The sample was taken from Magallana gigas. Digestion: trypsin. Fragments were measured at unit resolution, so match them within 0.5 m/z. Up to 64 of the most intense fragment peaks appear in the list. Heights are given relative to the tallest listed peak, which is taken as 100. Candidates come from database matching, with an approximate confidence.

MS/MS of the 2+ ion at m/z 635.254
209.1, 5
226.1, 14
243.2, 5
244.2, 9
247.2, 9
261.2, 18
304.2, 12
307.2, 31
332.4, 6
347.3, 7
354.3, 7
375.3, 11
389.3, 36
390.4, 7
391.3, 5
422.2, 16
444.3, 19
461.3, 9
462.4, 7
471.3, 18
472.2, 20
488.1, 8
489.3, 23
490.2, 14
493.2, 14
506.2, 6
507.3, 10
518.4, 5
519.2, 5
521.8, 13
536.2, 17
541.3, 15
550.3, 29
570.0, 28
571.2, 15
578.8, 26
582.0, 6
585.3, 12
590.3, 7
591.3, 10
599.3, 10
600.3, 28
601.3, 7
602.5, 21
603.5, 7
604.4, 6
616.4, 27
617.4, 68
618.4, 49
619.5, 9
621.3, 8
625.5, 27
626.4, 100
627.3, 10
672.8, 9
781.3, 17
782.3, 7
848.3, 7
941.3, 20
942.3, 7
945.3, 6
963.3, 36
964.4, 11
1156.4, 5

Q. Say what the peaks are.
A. y2 +C[Carbamidomethyl]K 307.2; y3 +D 422.2; y4 +A 493.2; y6 +C[Carbamidomethyl]Q 781.3; y7 +C[Carbamidomethyl] 941.3; y8^2 +T 521.8; y9^2 +G 550.3; y10 +G 1156.4; y10^2 578.8; b5 489.3; b8 +C[Carbamidomethyl]QA 848.3; b9 +D 963.3; b9-H2O 945.3; a5 461.3; y7^2 or b5-H2O 471.3; parent-H2O^2 626.4; y6 isotope 782.3; y7 isotope 942.3; b9 isotope 964.4

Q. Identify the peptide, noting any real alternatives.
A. LGGTC[Carbamidomethyl]C[Carbamidomethyl]QADC[Carbamidomethyl]K
Posterior probability: 0.99

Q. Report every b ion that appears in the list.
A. b5, b8 and b9.

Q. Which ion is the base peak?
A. The m/z 626.4 peak is parent-H2O^2, meaning the whole peptide after loss of water.